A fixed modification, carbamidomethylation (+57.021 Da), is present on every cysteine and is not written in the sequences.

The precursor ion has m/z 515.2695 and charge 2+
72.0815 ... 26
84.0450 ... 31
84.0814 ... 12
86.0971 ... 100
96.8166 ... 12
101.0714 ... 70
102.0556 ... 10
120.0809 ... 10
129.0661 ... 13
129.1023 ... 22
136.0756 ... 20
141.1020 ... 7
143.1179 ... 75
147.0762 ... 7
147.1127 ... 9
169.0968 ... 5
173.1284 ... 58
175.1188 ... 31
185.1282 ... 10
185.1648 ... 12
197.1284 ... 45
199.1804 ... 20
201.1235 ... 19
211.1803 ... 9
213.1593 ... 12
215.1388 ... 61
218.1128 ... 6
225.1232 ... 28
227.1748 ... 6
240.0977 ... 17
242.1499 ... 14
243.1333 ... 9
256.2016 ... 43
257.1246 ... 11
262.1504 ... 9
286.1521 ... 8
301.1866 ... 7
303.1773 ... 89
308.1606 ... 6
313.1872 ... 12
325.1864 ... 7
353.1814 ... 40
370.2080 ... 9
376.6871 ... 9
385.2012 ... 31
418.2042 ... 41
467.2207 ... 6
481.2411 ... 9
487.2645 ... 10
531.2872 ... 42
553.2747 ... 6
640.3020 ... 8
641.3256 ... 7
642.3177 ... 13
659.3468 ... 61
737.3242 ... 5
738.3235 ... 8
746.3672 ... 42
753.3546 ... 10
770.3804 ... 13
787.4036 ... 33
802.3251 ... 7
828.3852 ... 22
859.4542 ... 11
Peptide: ELQQLDQR (high, 99%)
Mods: none
Monoisotopic mass: 1028.5251 Da
Precursor error: -0.6 ppm
Share of listed intensity explained: 53%
Backbone bonds with an ion: 6 of 7
Residues whose order the peaks leave open: E1-L2
Fragment assignments:
86.0971 imm(L/I)
303.1773 y2
101.0714 imm(Q)
215.1388 a2
659.3468 y5
531.2872 y4
418.2042 y3
353.1814 b3-H2O
787.4036 y6
84.0450 imm(E-H2O)
175.1188 y1
385.2012 y6-H2O^2+
225.1232 b2-H2O
242.1499 int LQ
642.3177 y5-NH3
770.3804 y6-NH3
257.1246 int QQ
102.0556 a1
243.1333 b2
370.2080 int LQQ
481.2411 b4-H2O
286.1521 y2-NH3

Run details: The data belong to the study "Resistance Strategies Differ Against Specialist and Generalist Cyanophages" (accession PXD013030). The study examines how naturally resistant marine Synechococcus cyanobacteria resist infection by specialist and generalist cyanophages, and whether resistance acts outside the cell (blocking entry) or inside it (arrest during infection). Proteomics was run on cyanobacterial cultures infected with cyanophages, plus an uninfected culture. Sample conditions: organism: Synechococcus; treatment: uninfected. Peptides were generated by digestion with trypsin. Fragmentation was carried out by HCD, with Q Exactive as the instrument.